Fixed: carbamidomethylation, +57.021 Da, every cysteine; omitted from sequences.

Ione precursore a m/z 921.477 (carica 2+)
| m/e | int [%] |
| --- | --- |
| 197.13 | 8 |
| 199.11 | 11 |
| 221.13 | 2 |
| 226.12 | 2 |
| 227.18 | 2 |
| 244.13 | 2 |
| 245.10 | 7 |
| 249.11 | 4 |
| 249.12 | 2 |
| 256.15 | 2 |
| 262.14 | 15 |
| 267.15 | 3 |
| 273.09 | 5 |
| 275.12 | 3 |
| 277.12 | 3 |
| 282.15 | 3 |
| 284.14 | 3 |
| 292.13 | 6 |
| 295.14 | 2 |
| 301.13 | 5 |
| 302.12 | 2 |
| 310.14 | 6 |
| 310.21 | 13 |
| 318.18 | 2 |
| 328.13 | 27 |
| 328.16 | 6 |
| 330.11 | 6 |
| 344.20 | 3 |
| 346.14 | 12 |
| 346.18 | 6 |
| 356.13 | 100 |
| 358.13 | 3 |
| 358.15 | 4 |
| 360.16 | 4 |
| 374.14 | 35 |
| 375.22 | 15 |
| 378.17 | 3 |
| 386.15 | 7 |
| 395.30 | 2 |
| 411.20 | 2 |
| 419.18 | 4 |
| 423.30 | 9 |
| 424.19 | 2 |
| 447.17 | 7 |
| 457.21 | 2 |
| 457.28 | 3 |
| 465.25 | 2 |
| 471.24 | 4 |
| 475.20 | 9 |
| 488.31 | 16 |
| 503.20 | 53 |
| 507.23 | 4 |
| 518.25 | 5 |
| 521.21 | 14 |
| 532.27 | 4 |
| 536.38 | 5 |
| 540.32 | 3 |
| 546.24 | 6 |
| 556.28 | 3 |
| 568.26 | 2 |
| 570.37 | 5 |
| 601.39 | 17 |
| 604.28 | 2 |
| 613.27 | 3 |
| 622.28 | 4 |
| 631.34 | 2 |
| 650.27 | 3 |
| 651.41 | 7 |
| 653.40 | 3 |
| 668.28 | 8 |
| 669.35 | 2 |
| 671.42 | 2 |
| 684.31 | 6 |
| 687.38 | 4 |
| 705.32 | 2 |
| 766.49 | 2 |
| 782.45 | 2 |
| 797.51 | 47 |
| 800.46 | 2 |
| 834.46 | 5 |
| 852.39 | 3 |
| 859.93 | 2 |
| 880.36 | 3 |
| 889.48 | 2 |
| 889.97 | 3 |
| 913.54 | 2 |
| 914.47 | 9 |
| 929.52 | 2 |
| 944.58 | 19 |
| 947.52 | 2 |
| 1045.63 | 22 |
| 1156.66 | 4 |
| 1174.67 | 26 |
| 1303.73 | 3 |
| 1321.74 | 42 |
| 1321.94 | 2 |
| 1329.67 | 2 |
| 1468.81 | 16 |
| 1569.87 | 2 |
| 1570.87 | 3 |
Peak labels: y2 +DK at 262.14; y3 +L at 375.22; y4 +L at 488.31; y5 +L at 601.39; y7 +PV at 797.51; y8 +F at 944.58; y9 +T at 1045.63; y10 +E at 1174.67; y11 +F at 1321.74; y12 +F at 1468.81; y13 +T at 1569.87; b2 +(fo)-M(ox)P at 273.09; b3 +T at 374.14; b4 +F at 521.21; b5 +F at 668.28; y2-18 at 244.13; y10-18 at 1156.66; y11-18 at 1303.73; b3-64 at 310.14; b3-18 at 356.13; b4-64 at 457.21; b4-18 at 503.20; b5-64 at 604.28; b5-18 at 650.27; b7-18 at 880.36; a2 at 245.10; a3 at 346.14; p-64^2 at 889.48; internal PV at 197.13; internal PT at 199.11; internal TF-28 at 221.13; internal LL at 227.18; internal TF at 249.12; internal FF-28 at 267.15; internal FE at 277.12; internal FF at 295.14; internal PVL at 310.21; internal PTF-18 at 328.16; internal FPV at 344.20; internal PTF at 346.18; internal FET-18 at 360.16; internal FET at 378.17; internal PVLL at 423.30; internal FFE at 424.19; internal FPVL at 457.28; internal PVLLL at 536.38; internal PTFFE at 622.28; internal PVLLLD at 651.41; p-64^2 iso1 at 889.97; y13 iso1 at 1570.87
Sequences that fit:
#1 (fo)-M(ox)PTFFETFPVLLLDK (favoured, 80%)
#2 (fo)-MP(ox)TFFETFPVLLLDK (outside chance, 5%)
From protein: Photosystem II CP47 reaction center protein (psbB, P37255) | Organism: Chlamydomonas reinhardtii | Measured neutral mass: 1840.939 Da

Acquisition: Biological source: Chlamydomonas reinhardtii. enzyme=trypsin. The measurements were made on Orbitrap Exploris 480.